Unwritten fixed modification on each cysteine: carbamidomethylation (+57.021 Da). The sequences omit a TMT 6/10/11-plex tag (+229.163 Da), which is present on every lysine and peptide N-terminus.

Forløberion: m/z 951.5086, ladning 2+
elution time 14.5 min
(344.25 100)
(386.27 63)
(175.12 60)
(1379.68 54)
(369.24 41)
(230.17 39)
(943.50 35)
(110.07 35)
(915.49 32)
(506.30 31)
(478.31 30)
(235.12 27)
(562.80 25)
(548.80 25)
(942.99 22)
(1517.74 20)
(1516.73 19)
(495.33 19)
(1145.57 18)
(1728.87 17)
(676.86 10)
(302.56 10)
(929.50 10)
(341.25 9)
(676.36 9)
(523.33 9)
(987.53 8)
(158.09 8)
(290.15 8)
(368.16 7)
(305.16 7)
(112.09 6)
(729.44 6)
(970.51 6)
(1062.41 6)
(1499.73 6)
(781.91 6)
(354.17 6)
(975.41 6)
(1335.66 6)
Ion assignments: [(175.12, "y1 +R"), (915.49, "y7"), (1145.57, "y9 +TE"), (1379.68, "y11 +PH"), (1516.73, "y12 +H"), (386.27, "b1 +R"), (523.33, "b2 +H"), (987.53, "b6"), (562.80, "b7++ +H"), (676.36, "b9++ +VQ"), (158.09, "y1-NH3"), (305.16, "y2-NH3"), (506.30, "b2-NH3"), (970.51, "b6-NH3"), (781.91, "b11-H2O++"), (495.33, "a2"), (942.99, "prec-NH3++"), (235.12, "int HP"), (368.16, "int HTE"), (110.07, "imm(H)"), (112.09, "imm(R-NH3)"), (230.17, "intact tag"), (676.86, "b9++ isotope"), (943.50, "prec-NH3++ isotope"), (1517.74, "y12 isotope")]
Possible sequences: {"RHPHTEHVQQTFR": "almost certain, 99%"}
PTMs: only the fixed ones
Chemical formula: C80[13C]4H129N28[15N]O22
Error: +2.9 ppm
Backbone bonds with an ion: 7 of 12
Protein's organism: Mus musculus
Observed mass: 1901.003 Da
Residues whose order the peaks leave open: P3-H4, T5-E6, V8-Q9, Q10-F12

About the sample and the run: Species of origin: Mus musculus. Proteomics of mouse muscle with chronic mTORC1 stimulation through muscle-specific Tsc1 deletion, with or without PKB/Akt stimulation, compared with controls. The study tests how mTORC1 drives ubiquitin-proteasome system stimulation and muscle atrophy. Recorded for this sample: material: skeletal muscle. Digestion of the proteins employed trypsin. Analysis was carried out on Q Exactive HF.